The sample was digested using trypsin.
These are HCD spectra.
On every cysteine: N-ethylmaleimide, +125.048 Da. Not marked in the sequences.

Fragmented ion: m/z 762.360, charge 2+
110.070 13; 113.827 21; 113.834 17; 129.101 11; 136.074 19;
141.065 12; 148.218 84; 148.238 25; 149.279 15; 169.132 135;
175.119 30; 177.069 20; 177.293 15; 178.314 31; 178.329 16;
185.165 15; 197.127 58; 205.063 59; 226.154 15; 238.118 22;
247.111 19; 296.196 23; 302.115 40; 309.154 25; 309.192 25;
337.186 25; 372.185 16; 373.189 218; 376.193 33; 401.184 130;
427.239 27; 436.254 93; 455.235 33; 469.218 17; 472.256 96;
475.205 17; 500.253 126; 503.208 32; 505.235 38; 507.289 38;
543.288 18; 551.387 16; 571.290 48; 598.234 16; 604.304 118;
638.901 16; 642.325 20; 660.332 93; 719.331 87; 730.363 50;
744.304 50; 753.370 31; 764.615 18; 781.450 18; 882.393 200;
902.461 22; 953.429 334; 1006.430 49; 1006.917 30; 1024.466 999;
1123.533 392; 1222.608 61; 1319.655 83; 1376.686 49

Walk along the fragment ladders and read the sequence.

The neutral mass calculated from the precursor m/z 762.360 and charge 2+ is 1522.705 Da.

y ions read from the C-terminal end; the starting point is water plus a proton (19.018):
y1 175.119: +156.101 = R
y3 376.193: +201.074 = a gap that could be N + S
y4 505.235: +129.042 = E
y5 604.304: +99.069 = V
y6 719.331: +115.027 = D
y7 882.393: +163.062 = Y
y8 953.429: +71.036 = A
y9 1024.466: +71.037 = A
y10 1123.533: +99.067 = V
y11 1222.608: +99.075 = V
y12 1319.655: +97.047 = P
y13 1376.686: +57.031 = G
Going from the last y ion to the whole peptide (MH+): 147.03 = M(+15.99)

b ladder, read from the N-terminal end, beginning with a proton (1.007):
b2 205.063: +204.056 = a gap that could be G + M(+15.99)
b3 302.115: +97.052 = P
b4 401.184: +99.069 = V
b5 500.253: +99.069 = V
b6 571.290: +71.037 = A
b7 642.325: +71.035 = A

These singly charged ions give only part of the sequence: M(ox)GPVVAAYDVE(201.074 Da)R.

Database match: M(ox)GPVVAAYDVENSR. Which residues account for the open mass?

201.074: NS, 201.075 by calculation
Its calculated mass is 1522.709 Da, and the precursor gives 1522.705.

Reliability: confident, 99%
Annotation: 136.07 imm. Y, 141.07 b2-CH4SO, 169.13 internal PV-CO, 175.12 y1, 177.07 a2, 197.13 internal PV, 205.06 b2, 238.12 b3-CH4SO, 296.20 internal PVV, 302.12 b3, 337.19 b4-CH4SO, 373.19 a4, 376.19 y3, 401.18 b4, 436.25 b5-CH4SO, 472.26 a5, 500.25 b5, 505.24 y4, 507.29 b6-CH4SO, 571.29 b6, 604.30 y5, 642.33 b7, 660.33 y12(2+), 719.33 y6, 730.36 prec-CH4SO(2+), 882.39 y7, 953.43 y8, 1024.47 y9, 1123.53 y10, 1222.61 y11, 1319.66 y12, 1376.69 y13